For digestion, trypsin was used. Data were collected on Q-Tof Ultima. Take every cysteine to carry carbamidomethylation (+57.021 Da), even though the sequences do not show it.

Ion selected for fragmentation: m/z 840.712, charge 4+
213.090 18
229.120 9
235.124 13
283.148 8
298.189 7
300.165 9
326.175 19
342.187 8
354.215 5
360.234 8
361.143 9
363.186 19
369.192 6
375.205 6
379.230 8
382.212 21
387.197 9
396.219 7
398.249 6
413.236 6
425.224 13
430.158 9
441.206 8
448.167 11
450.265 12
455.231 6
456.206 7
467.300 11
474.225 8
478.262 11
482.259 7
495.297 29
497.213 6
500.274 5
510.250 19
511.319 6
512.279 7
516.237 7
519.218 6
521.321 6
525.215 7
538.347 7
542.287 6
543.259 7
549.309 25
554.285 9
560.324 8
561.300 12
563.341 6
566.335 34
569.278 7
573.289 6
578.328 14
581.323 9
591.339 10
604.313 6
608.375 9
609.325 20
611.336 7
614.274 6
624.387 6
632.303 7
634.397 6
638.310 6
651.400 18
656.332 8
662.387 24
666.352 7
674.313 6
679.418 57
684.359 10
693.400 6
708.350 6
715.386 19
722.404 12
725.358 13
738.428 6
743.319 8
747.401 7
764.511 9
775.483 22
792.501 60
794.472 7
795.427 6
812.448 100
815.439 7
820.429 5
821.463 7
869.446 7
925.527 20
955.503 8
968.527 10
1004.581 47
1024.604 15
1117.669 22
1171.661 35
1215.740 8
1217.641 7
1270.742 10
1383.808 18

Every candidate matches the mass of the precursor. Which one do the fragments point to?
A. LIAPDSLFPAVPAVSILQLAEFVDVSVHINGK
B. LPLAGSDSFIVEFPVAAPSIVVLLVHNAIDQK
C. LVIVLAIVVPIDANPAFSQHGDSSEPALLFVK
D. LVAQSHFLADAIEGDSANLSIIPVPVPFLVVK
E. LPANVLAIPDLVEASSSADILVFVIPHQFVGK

The answer is LPANVLAIPDLVEASSSADILVFVIPHQFVGK, option E.

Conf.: very high
Peak identities:
y4+ 450.27
y5+ 578.33
y6+ 715.39
y7+ 812.45
y8+ 925.53
y9+ 1024.60
y10+ 1171.66
y11+ 1270.74
y12+ 1383.81
b4+ 396.22
b5+ 495.30
b6+ 608.38
b7+ 679.42
b8+ 792.50
b10+ 1004.58
b11+ 1117.67
y5-NH3+ 561.30
y7-NH3+ 795.43
b5-NH3+ 478.26
b6-NH3+ 591.34
b7-NH3+ 662.39
b8-NH3+ 775.48
a5+ 467.30
internal DL 229.12
internal QFV 375.21
internal PANV 382.21
internal PHQF 510.25
internal PDLVE 554.29
internal PANVLA 566.34